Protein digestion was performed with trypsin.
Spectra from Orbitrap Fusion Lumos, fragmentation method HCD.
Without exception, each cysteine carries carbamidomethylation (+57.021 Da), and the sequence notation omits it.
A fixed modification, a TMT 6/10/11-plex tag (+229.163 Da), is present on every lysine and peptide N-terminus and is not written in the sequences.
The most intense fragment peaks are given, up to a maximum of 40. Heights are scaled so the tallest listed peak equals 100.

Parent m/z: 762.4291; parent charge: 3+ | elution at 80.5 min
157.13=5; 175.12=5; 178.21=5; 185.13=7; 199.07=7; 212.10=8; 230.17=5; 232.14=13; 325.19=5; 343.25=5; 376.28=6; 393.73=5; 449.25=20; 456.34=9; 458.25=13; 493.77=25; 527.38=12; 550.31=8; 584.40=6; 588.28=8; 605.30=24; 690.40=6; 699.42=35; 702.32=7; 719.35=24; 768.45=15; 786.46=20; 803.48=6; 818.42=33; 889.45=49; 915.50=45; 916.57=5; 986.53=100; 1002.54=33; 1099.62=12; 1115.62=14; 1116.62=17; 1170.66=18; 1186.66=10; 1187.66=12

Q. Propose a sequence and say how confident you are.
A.
- LLAGDSEALALLAVNPFEGR, 99%

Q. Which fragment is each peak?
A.
int LA-CO	157.13
y(1)	175.12
int LA	185.13
int NP	212.10
whole tag	230.17
y(2)	232.14
b(1)	343.25
b(2)	456.34
b(3)	527.38
b(4)	584.40
y(5)-NH3	588.28
y(5)	605.30
b(5)	699.42
y(6)-NH3	702.32
y(6)	719.35
b(6)-H2O	768.45
b(6)	786.46
y(7)	818.42
y(8)	889.45
b(7)	915.50
b(8)	986.53
y(9)	1002.54
b(9)	1099.62
y(10)	1115.62
y(10) isotope	1116.62
b(10)	1170.66
y(11)	1186.66
y(11) isotope	1187.66

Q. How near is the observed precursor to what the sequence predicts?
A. That is an error of +1.1 ppm, since the calculated m/z is 762.4283.